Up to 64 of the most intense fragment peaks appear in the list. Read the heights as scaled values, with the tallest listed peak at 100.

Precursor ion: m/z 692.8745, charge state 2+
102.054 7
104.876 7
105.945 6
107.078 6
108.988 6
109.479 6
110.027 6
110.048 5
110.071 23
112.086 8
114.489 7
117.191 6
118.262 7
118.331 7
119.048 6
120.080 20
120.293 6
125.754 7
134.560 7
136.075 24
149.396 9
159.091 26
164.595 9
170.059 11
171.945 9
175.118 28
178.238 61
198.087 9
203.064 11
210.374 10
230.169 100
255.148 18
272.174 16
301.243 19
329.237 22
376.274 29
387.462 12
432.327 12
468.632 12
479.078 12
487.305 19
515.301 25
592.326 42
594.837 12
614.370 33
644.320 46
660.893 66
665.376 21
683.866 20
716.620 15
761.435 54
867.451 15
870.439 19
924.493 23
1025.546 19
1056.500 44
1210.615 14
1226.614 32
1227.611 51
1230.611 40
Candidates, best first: {"(tmt)-VGEVFYTANR": "99%"}
Mods: a TMT 6/10/11-plex tag on the N-terminus; Theoretical neutral mass: 1383.7350 Da; Precursor error: -0.4 ppm; Matched intensity: 41%; Organism: Felis catus
Peak annotations: 102.054 -> E immonium | 112.086 -> R-NH3 immonium | 120.080 -> F immonium | 136.075 -> Y immonium | 175.118 -> y1+ | 230.169 -> cleaved tag | 301.243 -> a1+ | 329.237 -> b1+ | 487.305 -> a3+ | 515.301 -> b3+ | 614.370 -> b4+ | 683.866 -> prec-H2O++ | 761.435 -> b5+ | 870.439 -> y7+ | 924.493 -> b6+ | 1025.546 -> b7+ | 1056.500 -> y9+ | 1210.615 -> b9+

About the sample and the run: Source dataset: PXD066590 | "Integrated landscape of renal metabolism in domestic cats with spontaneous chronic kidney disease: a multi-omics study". Taxonomy: Felis catus. Recorded for this sample: material: kidney cortex. Proteins were subjected to digestion with trypsin. Spectra from Orbitrap Fusion Lumos.